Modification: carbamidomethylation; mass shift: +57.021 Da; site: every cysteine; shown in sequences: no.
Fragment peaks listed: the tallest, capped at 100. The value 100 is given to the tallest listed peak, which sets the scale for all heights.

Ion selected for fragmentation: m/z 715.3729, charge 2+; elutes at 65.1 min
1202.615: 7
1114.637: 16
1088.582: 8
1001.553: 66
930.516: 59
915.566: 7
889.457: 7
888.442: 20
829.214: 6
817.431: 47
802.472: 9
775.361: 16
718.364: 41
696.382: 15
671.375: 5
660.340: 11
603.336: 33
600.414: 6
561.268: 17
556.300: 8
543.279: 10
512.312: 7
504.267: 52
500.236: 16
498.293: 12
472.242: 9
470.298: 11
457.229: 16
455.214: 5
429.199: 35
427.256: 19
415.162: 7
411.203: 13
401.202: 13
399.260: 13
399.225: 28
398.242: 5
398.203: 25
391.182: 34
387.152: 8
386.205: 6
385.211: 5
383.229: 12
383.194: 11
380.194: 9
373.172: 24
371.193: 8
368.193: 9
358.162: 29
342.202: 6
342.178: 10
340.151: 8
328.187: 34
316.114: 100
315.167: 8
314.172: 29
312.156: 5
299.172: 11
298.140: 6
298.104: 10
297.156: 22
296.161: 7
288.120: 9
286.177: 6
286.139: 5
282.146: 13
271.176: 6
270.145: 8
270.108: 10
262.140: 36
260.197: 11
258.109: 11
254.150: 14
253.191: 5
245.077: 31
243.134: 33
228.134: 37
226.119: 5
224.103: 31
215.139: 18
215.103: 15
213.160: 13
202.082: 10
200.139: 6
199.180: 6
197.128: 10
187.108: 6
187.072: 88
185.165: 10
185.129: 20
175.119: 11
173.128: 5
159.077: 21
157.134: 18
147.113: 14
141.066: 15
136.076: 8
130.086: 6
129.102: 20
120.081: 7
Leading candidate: ADELALVDVIEDK
Probability correct: 50%
Runners-up: ADELALVDVLEDK (50%)
I/L variants: identical fragment masses.
What each peak is under the best match: y1 +K at 147.113, y2 +D at 262.140, y3 +E at 391.182, y4 +I at 504.267, y5 +V at 603.336, y6 +D at 718.364, y7 +V at 817.431, y8 +L at 930.516, y9 +A at 1001.553, y10 +L at 1114.637, b2 +AD at 187.072, b3 +E at 316.114, b4 +L at 429.199, b5 +A at 500.236, y1-H2O at 129.102, y1-NH3 at 130.086, y3-H2O at 373.172, b3-H2O at 298.104, a2 at 159.077, a3 at 288.120, a4 at 401.202, a5 at 472.242, internal LA-CO at 157.134, internal LA at 185.129, internal LV-CO at 185.165, internal VD-CO at 187.108, internal LV at 213.160, internal VD at 215.103, internal EL-CO at 215.139, internal EL at 243.134, internal DE at 245.077, internal ELA-H2O at 296.161, internal ELA at 314.172, internal LVD at 328.187, internal DEL-H2O at 340.151, internal VIE at 342.202, internal DEL at 358.162, internal ALVD at 399.225, internal ELAL at 427.256, internal DVIE at 457.229

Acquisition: The specimen is from Homo sapiens. Experimental condition: clinical group: histologically normal; time: adult; material: monocytes; extract: basic reversed-phase peptide fractionation; method: basic reversed-phase fractionation, LTQ Orbitrap Elite; fraction: 21. Fragmented using HCD.